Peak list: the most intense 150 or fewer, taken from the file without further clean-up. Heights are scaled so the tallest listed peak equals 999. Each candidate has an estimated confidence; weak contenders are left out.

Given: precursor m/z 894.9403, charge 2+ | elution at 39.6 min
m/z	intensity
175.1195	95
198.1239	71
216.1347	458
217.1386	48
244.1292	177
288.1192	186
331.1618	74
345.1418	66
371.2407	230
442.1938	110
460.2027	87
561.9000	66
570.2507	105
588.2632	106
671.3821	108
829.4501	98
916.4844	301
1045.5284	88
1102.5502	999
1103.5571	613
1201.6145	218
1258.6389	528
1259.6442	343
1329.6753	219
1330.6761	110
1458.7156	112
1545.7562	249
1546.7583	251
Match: [+57.0215]-SVSEAGVGESSAATQPVR
Est. probability: 0.50
Observed mass: 1787.866 Da
Peak labels: 175.1195 y1, 216.1347 a2, 217.1386 a2 M+1, 244.1292 b2, 288.1192 internal-SEA, 331.1618 b3, 345.1418 internal-SEAG, 371.2407 y3, 442.1938 b4-H2O, 460.2027 b4, 570.2507 b6-H2O, 588.2632 b6, 671.3821 y6, 829.4501 y8, 916.4844 y9, 1045.5284 y10, 1102.5502 y11, 1103.5571 y11 M+1, 1201.6145 y12, 1258.6389 y13, 1259.6442 y13 M+1, 1329.6753 y14, 1330.6761 y14 M+1, 1458.7156 y15, 1545.7562 y16, 1546.7583 y16 M+1

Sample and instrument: Species sampled: Mus musculus. The sample: material: soleus muscle fiber sarcoplasm, laser-microdissected; extract: tryptic digest. Protein digestion was performed with trypsin. Spectra from Q Exactive.